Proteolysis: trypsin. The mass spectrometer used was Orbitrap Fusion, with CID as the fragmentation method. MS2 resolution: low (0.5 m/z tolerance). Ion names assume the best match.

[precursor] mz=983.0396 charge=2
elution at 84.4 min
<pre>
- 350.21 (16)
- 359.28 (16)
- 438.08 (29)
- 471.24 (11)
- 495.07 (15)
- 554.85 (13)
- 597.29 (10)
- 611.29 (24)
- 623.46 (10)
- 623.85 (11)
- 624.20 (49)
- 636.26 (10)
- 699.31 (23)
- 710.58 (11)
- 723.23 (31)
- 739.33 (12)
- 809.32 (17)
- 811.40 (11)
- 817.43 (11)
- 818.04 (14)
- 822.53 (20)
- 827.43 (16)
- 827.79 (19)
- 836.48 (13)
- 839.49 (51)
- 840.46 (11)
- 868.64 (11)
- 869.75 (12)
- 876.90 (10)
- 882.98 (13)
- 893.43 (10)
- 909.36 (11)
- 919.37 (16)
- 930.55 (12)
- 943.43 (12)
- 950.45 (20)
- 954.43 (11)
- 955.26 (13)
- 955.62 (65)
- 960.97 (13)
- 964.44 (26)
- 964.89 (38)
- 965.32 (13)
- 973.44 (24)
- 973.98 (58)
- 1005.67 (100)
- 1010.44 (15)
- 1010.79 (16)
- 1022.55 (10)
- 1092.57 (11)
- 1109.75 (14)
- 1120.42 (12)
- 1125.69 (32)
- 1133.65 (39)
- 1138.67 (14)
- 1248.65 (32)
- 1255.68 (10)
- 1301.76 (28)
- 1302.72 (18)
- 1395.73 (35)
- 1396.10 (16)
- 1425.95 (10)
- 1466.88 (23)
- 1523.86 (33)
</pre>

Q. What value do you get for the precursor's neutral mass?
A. In daltons, 1964.065, from (m/z − 1.00728) × 2.

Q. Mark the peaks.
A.
a5	471.24
y5	611.29
b7-18	699.31
y7	809.32
y16(2+)	882.98
b9-17	943.43
precursor-18(2+)	973.98
y9	1005.67
y10	1133.65
b11-18	1138.67
y11	1248.65
b12	1255.68
y12	1395.73
y13	1466.88
y14	1523.86

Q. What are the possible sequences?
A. TVLQGAFDKPVVVAYTTR
Match confidence: 99%

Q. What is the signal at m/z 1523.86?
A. The peak at m/z 1523.86 is assigned to y14, which represents the last 14 residues (GAFDKPVVVAYTTR), charge 1+.

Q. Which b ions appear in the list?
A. b12.

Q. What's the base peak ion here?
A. Peak m/z 1005.67 -> y9: the last 9 residues (PVVVAYTTR), charge 1+.